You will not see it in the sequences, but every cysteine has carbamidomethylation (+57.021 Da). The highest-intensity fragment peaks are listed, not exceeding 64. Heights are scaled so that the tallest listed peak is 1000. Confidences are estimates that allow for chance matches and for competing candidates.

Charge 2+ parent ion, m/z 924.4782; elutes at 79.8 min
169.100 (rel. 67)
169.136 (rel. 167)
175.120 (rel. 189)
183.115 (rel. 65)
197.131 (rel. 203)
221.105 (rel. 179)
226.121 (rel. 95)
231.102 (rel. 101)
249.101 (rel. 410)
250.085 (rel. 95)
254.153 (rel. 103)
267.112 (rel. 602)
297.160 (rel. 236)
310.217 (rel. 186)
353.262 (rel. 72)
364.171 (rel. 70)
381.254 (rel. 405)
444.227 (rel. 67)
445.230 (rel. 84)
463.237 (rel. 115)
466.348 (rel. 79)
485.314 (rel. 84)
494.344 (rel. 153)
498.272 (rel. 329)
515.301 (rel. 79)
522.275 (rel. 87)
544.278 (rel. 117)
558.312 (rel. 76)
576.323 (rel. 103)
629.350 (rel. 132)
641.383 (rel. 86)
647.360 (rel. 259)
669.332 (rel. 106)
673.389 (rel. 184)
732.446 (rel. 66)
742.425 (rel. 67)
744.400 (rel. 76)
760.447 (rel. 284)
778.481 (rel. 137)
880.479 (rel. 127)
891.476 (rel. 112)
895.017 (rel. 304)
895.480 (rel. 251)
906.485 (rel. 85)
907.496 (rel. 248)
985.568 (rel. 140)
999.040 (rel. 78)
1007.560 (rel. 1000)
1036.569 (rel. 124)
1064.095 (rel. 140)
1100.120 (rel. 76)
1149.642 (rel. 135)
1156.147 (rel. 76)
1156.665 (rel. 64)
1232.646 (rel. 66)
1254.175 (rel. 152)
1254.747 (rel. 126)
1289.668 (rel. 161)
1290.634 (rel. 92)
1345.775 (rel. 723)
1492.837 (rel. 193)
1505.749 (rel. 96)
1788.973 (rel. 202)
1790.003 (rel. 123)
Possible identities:
* ISAASEGGANVFTVSYFK 90%
Molecular formula: C84H126N20O27; Precursor error: +17.2 ppm; Intensity explained: 7%; From protein: Aspartate--tRNA ligase, cytoplasmic (DARS1, P14868); Organism: Homo sapiens
Assignments:
169.100 (rel. 67) ?
169.136 (rel. 167) ?
175.120 (rel. 189) ?
183.115 (rel. 65) b2-H2O
197.131 (rel. 203) ?
221.105 (rel. 179) ?
226.121 (rel. 95) ?
231.102 (rel. 101) ?
249.101 (rel. 410) ?
250.085 (rel. 95) ?
254.153 (rel. 103) b3-H2O
267.112 (rel. 602) ?
297.160 (rel. 236) ?
310.217 (rel. 186) ?
353.262 (rel. 72) ?
364.171 (rel. 70) ?
381.254 (rel. 405) ?
444.227 (rel. 67) ?
445.230 (rel. 84) ?
463.237 (rel. 115) ?
466.348 (rel. 79) ?
485.314 (rel. 84) ?
494.344 (rel. 153) ?
498.272 (rel. 329) ?
515.301 (rel. 79) ?
522.275 (rel. 87) ?
544.278 (rel. 117) y4
558.312 (rel. 76) ?
576.323 (rel. 103) ?
629.350 (rel. 132) ?
641.383 (rel. 86) ?
647.360 (rel. 259) ?
669.332 (rel. 106) ?
673.389 (rel. 184) ?
732.446 (rel. 66) ?
742.425 (rel. 67) ?
744.400 (rel. 76) y6
760.447 (rel. 284) ?
778.481 (rel. 137) ?
880.479 (rel. 127) ?
891.476 (rel. 112) y7
895.017 (rel. 304) ?
895.480 (rel. 251) ?
906.485 (rel. 85) ?
907.496 (rel. 248) ?
985.568 (rel. 140) ?
999.040 (rel. 78) ?
1007.560 (rel. 1000) ?
1036.569 (rel. 124) ?
1064.095 (rel. 140) ?
1100.120 (rel. 76) ?
1149.642 (rel. 135) ?
1156.147 (rel. 76) ?
1156.665 (rel. 64) ?
1232.646 (rel. 66) y11
1254.175 (rel. 152) ?
1254.747 (rel. 126) ?
1289.668 (rel. 161) y12
1290.634 (rel. 92) ?
1345.775 (rel. 723) ?
1492.837 (rel. 193) ?
1505.749 (rel. 96) y14
1788.973 (rel. 202) ?
1790.003 (rel. 123) ?

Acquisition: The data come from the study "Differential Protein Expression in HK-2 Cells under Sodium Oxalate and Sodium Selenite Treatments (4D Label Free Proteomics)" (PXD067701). Source organism: Homo sapiens. Experimental condition: strain: HK-2; material: cells; treatment: sodium oxalate. Protease used: trypsin. Acquired on Q Exactive with HCD.